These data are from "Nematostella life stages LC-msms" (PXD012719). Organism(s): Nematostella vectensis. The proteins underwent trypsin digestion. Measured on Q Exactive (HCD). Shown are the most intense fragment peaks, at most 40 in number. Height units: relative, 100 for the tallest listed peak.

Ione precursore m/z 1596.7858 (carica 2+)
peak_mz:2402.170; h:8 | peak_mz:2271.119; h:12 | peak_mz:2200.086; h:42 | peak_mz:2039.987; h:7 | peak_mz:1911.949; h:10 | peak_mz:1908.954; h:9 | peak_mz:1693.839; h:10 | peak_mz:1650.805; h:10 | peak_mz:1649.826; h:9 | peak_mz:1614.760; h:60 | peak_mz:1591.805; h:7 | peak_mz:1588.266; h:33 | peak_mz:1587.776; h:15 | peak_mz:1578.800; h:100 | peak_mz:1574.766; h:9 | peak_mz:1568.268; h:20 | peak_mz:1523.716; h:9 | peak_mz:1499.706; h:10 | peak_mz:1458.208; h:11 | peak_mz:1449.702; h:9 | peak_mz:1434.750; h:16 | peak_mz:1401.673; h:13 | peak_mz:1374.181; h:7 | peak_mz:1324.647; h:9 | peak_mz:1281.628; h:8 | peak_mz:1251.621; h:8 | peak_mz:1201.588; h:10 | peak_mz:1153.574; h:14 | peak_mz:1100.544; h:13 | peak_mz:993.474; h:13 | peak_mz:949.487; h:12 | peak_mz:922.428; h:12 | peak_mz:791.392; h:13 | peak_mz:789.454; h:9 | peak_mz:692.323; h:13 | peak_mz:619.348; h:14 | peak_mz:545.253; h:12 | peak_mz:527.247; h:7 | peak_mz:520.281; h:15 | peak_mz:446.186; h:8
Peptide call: TSQEVFVMAPH(cam)SKDPSIQGFC(cam)GIVEIMK
Match confidence: 0.70
Other contenders: something else (prob. 0.30)
Measured neutral mass: 3191.557 Da
Annotation:
mz,ion
446.186,b4
520.281,y4
527.247,b5-H2O
545.253,b5
619.348,y5
692.323,b6
789.454,y7
791.392,b7
922.428,b8
949.487,y8
993.474,b9
1100.544,y19 2+
1153.574,y10
1201.588,y21 2+
1281.628,y11
1324.647,y23 2+
1374.181,y24 2+
1401.673,b25 2+
1449.702,b26-NH3 2+
1458.208,b26 2+
1499.706,b13
1523.716,b27 2+
1578.800,y14
1587.776,precursor-H2O 2+
1588.266,precursor-NH3 2+
1614.760,b14
1693.839,y15
1908.954,y17
1911.949,b17
2039.987,b18
2200.086,y19
2271.119,y20
2402.170,y21